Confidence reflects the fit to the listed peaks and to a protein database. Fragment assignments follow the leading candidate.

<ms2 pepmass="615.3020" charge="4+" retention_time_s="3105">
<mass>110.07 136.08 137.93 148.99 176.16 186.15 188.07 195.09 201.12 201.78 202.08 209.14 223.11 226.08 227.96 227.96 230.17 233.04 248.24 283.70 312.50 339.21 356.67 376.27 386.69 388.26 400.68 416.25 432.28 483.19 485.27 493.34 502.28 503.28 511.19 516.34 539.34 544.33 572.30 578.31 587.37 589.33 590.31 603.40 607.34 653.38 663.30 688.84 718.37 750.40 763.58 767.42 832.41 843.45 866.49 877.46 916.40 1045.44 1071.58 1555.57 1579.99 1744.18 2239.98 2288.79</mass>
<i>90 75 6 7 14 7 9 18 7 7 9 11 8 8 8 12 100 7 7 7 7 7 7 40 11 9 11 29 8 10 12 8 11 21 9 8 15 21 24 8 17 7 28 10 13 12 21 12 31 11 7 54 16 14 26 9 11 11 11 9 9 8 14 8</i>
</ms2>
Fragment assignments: cleaved tag at 230.17, immonium H at 110.07, immonium Y at 136.08, y4 at 767.42, y1 at 376.27, b4 at 718.37, b1 at 416.25, b3 at 590.31, y5 at 866.49, b3-H2O at 572.30, b2 at 503.28, int. GH at 195.09, b5 at 832.41, y2 at 539.34, y3 at 653.38, b2-H2O at 485.27, y10++ at 688.84, y6++ at 502.28, y4-NH3 at 750.40, a1 at 388.26, int. NS at 202.08
Likeliest peptide: [TMT6plex]-WSSQNSYDSNGHVNNYK[TMT6plex]
Est. probability: 99%
Calculated monoisotopic mass: 2457.1715 Da
Precursor mass error: +3.0 ppm
Cleavages seen: 12 of 16
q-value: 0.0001
Protein's organism: Drosophila melanogaster
Observed mass: 2457.179 Da
Order not shown by the fragments: S6-Y7, D8-G11

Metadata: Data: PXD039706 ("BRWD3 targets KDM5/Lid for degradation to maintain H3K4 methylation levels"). Species sampled: Drosophila melanogaster. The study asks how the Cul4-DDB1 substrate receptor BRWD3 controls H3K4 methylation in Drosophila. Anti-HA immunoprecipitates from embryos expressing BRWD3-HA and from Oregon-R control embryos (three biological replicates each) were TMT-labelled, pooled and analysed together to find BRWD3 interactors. Sample conditions: material: embryos; time: 18-24 h after egg laying; extract: anti-HA immunoprecipitation; mixed conditions: BRWD3-HA IP and Oregon-R control IP, 3 replicates each. The sample was digested using trypsin. Instrument: Orbitrap Fusion; fragmentation: HCD.